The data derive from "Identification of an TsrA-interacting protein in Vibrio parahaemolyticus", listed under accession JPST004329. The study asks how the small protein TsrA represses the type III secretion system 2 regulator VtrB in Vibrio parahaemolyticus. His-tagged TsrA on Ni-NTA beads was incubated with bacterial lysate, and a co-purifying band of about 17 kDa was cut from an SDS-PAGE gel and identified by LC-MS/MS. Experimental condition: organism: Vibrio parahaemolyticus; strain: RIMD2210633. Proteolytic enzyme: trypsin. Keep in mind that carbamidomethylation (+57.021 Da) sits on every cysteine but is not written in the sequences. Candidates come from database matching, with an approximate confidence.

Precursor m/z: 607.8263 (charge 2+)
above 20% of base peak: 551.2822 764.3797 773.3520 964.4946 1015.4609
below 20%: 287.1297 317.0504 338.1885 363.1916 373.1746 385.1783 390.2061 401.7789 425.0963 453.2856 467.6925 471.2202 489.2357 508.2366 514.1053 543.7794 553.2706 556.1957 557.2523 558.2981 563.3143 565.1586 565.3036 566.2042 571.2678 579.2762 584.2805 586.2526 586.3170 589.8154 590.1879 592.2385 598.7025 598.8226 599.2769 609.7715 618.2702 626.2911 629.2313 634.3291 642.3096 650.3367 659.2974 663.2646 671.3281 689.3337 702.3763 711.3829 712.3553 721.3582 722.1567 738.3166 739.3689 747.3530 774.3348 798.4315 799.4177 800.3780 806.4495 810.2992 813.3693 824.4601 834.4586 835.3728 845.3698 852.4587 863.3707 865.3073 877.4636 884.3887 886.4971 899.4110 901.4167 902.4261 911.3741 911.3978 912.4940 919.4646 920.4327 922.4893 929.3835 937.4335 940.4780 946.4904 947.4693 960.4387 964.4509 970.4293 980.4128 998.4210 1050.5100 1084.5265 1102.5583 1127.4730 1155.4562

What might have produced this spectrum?
IHSINSSISEK
ID confidence: 99%

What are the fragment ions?
y3 363.1916, y10++ 551.2822, b5 565.3036, parent-H2O++ 598.8226, b6-H2O 634.3291, y6 650.3367, a7 711.3829, b7-H2O 721.3582, b7 739.3689, y7-NH3 747.3530, y7 764.3797, a8 824.4601, b8 852.4587, y8 877.4636, y9-H2O 946.4904, y9-NH3 947.4693, y9 964.4946, y10-NH3 1084.5265

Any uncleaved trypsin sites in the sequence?
There are none.

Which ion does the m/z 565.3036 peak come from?
The ion at m/z 565.3036 is b5, corresponding to the first 5 residues (IHSIN), charge 1+.

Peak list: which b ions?
b5, b7 and b8.